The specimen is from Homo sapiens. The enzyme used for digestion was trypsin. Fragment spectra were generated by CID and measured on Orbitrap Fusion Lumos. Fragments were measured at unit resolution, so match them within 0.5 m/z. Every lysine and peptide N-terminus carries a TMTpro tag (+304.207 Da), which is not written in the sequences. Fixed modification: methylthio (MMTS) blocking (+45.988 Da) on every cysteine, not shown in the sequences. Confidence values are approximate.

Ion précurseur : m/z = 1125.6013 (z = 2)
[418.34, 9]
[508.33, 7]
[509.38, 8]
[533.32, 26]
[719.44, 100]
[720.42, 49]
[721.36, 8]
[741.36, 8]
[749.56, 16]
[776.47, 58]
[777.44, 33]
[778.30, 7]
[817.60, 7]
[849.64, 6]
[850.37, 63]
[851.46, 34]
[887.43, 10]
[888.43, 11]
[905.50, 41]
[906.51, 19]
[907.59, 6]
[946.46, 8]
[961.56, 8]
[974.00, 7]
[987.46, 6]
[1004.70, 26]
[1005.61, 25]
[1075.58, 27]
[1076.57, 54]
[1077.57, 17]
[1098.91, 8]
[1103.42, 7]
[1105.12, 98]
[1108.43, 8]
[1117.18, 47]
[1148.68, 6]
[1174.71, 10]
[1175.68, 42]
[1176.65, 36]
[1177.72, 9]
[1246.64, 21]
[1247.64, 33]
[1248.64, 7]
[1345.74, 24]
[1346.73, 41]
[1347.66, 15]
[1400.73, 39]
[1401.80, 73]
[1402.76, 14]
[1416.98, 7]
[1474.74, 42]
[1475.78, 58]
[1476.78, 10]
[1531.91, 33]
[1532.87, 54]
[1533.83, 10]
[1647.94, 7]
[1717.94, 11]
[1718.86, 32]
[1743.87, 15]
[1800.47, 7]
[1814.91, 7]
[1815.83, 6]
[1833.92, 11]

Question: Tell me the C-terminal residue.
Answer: Lysine, symbol K.

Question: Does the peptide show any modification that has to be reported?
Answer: Nope.

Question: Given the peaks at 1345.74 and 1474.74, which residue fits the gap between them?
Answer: A gap of 129.00 fits glutamate (E), residue mass 129.04.

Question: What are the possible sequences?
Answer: LDADMPEVAVEGPNGK (prob. 99%)

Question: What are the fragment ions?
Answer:
y4 or b4: 719.44
b5: 850.37
y5: 776.47
b7: 1076.57
b11: 1474.74
b8: 1175.68
y6: 905.50
y11: 1400.73
b8 13C: 1176.65
b5 13C: 851.46
y12: 1531.91
y5 13C: 777.44
y8: 1075.58
y7: 1004.70
b2: 533.32
b10: 1345.74
b9: 1246.64
y6 13C: 906.51
b7 13C: 1077.57
y6-NH3: 888.43
y14: 1717.94
y9: 1174.71
y6-H2O: 887.43
b1: 418.34
y2: 508.33
y15-H2O: 1814.91
y7-NH3: 987.46

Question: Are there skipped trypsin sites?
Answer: Zero missed sites.

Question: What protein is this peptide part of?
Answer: Neuroblast differentiation-associated protein AHNAK (AHNAK, Q09666), residues 2353 to 2368.

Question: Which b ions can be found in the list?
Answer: b1, b2, b5, b7, b8, b9, b10 and b11.

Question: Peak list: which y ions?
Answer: y2, y5, y6, y7, y8, y9, y11, y12 and y14.